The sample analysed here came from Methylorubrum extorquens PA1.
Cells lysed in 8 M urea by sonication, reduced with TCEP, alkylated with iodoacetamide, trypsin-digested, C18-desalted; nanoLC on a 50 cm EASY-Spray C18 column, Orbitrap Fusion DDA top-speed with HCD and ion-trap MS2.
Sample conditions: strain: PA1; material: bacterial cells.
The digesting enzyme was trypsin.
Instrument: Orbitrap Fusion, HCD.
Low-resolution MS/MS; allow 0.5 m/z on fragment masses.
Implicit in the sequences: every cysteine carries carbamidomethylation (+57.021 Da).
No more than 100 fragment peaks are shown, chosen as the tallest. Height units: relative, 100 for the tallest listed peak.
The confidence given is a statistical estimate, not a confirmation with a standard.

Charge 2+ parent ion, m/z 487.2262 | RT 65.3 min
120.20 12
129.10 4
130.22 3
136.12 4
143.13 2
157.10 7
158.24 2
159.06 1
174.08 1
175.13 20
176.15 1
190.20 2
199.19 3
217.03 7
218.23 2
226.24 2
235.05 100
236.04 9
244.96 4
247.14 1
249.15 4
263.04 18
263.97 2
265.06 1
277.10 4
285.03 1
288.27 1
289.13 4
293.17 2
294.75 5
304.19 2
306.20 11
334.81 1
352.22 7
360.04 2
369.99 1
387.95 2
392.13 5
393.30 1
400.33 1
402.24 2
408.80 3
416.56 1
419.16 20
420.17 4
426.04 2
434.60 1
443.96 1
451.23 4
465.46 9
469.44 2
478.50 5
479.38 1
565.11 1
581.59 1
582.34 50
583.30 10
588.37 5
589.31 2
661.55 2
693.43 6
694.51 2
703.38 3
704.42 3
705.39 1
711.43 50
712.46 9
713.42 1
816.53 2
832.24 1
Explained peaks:
| m/z | ion |
|---|---|
| 175.13 | y1 +R |
| 306.20 | y2 +M |
| 419.16 | y3 +L |
| 582.34 | y4 +Y |
| 711.43 | y5 +E |
| 263.04 | b2 +DF |
| 392.13 | b3 +E |
| 157.10 | y1-H2O |
| 289.13 | y2-NH3 |
| 693.43 | y5-H2O |
| 235.05 | a2 |
| 120.20 | immonium F |
| 136.12 | immonium Y |
| 393.30 | b3 M+1 |
| 420.17 | y3 M+1 |
| 583.30 | y4 M+1 |
| 694.51 | y5-H2O M+1 |
| 712.46 | y5 M+1 |
Putative IDs:
- DFEYLMR, 0.99
Molecular formula: C44H64N10O13S; Error: +0.4 ppm; Intensity explained: 71%; Backbone bonds with an ion: 5 of 6; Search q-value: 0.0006; Protein match: Ribonuclease E (rne, A0AAX3WBP7); Position in protein: 452-458; Observed mass: 972.438 Da; Residues whose order the peaks leave open: D1-F2